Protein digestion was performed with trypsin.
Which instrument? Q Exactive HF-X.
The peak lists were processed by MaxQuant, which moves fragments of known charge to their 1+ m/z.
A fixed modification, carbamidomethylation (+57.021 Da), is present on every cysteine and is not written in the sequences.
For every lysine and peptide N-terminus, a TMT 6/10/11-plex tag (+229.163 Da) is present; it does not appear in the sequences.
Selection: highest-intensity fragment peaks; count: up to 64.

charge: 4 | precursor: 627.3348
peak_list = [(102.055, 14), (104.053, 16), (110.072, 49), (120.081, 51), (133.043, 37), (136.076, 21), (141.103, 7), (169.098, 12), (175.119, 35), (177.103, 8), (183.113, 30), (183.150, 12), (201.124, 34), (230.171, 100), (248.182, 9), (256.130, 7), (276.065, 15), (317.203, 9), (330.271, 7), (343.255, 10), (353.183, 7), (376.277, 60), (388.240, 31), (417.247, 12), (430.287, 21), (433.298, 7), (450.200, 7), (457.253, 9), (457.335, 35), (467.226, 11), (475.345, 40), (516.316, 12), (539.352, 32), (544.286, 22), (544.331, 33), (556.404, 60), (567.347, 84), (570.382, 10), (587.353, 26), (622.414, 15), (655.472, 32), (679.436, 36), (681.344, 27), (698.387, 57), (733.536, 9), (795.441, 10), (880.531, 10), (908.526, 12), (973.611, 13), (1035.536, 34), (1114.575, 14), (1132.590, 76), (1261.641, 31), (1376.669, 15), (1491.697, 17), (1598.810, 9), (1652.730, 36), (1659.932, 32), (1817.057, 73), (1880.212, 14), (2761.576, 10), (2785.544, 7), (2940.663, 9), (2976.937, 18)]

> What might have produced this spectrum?
LSHMPLPPASNPPGTVHSAPNR
Assignment confidence: 0.99

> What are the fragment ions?
m/z 230.171: intact tag
m/z 567.347: b(3)
m/z 1132.590: y(11)
m/z 698.387: b(4)
m/z 110.072: imm H
m/z 175.119: y(1)
m/z 1035.536: y(10)
m/z 539.352: a(3)
m/z 681.344: y(6)
m/z 544.286: y(5)
m/z 430.287: b(2)
m/z 104.053: imm M
m/z 1114.575: y(11)-H2O
m/z 908.526: b(6)
m/z 467.226: int(PPASN)
m/z 343.255: b(1)
m/z 795.441: b(5)
m/z 880.531: a(6)
m/z 1598.810: y(16)
m/z 457.253: y(4)
m/z 256.130: int(PAS)
m/z 353.183: int(PPAS)

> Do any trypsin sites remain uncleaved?
It has none.